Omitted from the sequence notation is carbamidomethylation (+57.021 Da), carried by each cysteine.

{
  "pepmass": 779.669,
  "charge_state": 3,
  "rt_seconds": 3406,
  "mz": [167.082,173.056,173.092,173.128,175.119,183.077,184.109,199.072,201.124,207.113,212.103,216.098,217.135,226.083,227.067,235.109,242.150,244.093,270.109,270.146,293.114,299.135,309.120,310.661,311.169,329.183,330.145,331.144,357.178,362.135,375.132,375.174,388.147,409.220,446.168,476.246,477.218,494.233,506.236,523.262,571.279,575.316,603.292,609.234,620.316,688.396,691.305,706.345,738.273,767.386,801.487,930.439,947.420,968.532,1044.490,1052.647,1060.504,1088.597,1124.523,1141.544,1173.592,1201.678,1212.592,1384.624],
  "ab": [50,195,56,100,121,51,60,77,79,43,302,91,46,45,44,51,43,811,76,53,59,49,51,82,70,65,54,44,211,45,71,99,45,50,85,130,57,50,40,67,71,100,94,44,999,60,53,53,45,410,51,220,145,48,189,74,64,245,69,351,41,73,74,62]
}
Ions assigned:
175.119 → y(1) +R
409.220 → y(3) +SF
523.262 → y(4) +N
620.316 → y(5) +P
310.661 → y(5)²⁺
767.386 → y(6) +F
1044.490 → y(8) +NY
1141.544 → y(9) +P
571.279 → y(9)²⁺
1384.624 → y(12) +GDA
173.056 → b(2) +DG
244.093 → b(3) +A
375.132 → b(4) +M
446.168 → b(5) +A
609.234 → b(6) +Y
738.273 → b(7) +E
506.236 → y(4)-NH3
603.292 → y(5)-NH3
1124.523 → y(9)-NH3
226.083 → b(3)-H2O
216.098 → a(3)
184.109 → int. PN-CO
207.113 → int. AY-CO
212.103 → int. PN
235.109 → int. AY
293.114 → int. YE
299.135 → int. PNS
331.144 → int. GAMA
388.147 → int. SQGD
Candidate peptides:
1. DGAMAYESQGDAPNYFPNSFR | very strong
Theoretical neutral mass: 2335.9804 Da; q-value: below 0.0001

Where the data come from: Proteins were proteolysed with trypsin. Dissociation method: HCD.